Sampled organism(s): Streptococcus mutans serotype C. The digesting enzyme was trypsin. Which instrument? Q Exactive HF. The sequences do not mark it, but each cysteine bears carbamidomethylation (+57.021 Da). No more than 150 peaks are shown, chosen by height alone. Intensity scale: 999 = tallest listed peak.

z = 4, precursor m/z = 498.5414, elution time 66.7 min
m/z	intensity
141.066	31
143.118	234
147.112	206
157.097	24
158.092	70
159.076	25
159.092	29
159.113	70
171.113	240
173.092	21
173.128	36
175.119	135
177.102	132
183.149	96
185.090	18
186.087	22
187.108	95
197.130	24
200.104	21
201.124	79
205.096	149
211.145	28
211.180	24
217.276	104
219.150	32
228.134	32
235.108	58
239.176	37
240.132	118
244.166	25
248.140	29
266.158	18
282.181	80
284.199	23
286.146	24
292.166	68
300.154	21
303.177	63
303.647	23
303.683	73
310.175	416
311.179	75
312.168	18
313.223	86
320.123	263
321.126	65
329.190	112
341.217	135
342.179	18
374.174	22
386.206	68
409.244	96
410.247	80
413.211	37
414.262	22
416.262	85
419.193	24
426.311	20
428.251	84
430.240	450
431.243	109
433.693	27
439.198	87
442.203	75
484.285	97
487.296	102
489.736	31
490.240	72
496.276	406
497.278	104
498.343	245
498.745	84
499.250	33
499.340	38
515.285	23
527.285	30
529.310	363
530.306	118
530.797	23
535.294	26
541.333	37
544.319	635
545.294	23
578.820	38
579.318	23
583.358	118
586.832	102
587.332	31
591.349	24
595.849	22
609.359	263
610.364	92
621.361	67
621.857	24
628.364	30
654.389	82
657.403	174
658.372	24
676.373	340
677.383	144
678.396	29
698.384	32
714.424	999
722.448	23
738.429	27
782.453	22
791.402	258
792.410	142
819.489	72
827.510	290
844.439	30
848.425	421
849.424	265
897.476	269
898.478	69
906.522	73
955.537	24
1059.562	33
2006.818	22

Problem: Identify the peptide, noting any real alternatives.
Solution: IGEKLSSEKLSPLLSVYK
Certainty: 99%
Could also be: none found

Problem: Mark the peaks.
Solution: 143.118 a2, 147.112 y1, 171.113 b2, 292.166 y2-H2O, 300.154 b3, 310.175 y2, 311.179 y2 M+1, 409.244 y3, 428.251 b4, 496.276 y4, 497.278 y4 M+1, 541.333 b5, 586.832 b11 2+, 587.332 b11 2+ M+1, 591.349 y5-H2O, 609.359 y5, 610.364 y5 M+1, 628.364 b6, 722.448 y6, 782.453 y14 2+, 819.489 y7, 844.439 b8, 906.522 y8

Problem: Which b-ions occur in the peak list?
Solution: b2, b3, b4, b5, b6, b8 and b11.

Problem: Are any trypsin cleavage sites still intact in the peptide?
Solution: Yes; the enzyme missed 2, after K4 and K9.

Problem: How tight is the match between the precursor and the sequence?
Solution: Since the calculated m/z is 498.5410, the error works out to +0.7 ppm.

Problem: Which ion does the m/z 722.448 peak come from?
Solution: The ion y6 gives the peak at m/z 722.448; it corresponds to the last 6 residues (LLSVYK), charge 1+.